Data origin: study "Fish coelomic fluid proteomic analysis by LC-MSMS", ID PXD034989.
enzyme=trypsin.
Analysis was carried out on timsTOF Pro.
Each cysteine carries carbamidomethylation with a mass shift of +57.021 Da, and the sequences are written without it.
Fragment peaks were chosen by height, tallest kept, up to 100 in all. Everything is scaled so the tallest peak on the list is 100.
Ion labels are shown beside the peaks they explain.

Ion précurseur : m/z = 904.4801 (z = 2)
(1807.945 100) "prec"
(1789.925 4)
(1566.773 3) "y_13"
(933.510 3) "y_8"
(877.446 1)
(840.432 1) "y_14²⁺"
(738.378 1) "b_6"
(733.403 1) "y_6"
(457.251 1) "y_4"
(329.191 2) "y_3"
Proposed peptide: KLGFYEHSLYLQPGR (fairly confident, 90%)
Modified residues: none
Chemical formula: C85H126N22O22
Measured neutral mass: 1806.946 Da